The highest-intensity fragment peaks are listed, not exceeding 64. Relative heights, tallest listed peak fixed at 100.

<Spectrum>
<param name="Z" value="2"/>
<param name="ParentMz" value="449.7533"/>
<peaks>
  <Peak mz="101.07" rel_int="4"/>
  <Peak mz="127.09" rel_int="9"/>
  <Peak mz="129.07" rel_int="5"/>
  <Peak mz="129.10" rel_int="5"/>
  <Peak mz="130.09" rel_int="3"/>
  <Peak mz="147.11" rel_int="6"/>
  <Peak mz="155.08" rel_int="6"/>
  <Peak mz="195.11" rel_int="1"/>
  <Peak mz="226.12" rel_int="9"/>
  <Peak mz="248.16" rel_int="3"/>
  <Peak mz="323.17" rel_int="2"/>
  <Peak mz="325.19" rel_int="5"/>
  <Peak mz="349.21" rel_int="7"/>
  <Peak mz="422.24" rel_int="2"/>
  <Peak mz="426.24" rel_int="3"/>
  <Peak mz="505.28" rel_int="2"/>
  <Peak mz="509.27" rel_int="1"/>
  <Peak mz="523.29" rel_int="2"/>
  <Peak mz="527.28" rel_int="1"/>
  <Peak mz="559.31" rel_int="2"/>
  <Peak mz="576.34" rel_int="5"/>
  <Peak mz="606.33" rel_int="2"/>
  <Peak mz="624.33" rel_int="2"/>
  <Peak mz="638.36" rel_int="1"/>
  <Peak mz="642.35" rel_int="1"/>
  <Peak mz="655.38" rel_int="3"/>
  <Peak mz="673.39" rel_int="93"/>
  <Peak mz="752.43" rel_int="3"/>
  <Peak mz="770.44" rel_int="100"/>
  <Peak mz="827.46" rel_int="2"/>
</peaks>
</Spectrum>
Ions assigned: 101.07 -> a2+; 127.09 -> internal-GP-CO; 129.07 -> b2+; 129.10 -> y1-H2O+; 130.09 -> y1-NH3+; 147.11 -> y1+; 155.08 -> internal-GP; 195.11 -> internal-PP; 226.12 -> b3+; 248.16 -> y2+; 323.17 -> b4+; 325.19 -> internal-PQV; 349.21 -> y3+; 422.24 -> internal-PPQV; 426.24 -> internal-PQVT; 523.29 -> internal-PPQVT; 527.28 -> internal-PQVTT; 559.31 -> y5-NH3+; 576.34 -> y5+; 624.33 -> internal-PPQVTT; 655.38 -> y6-H2O+; 673.39 -> y6+; 752.43 -> y7-H2O+; 770.44 -> y7+; 827.46 -> y8+
Candidate: AGPPQVTTK (99%)
Theoretical neutral mass: 897.4920 Da
Mass error: +0.1 ppm
Cleavages seen: 7 of 8

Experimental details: In terms of species, the sample is from Trypanosoma brucei. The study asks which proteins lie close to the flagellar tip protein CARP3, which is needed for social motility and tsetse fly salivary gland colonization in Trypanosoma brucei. Recorded for this sample: material: cells; time: bloodstream form. The protease used was trypsin. Spectrometer: Q Exactive. Note that fragments of known charge are reported as if singly charged.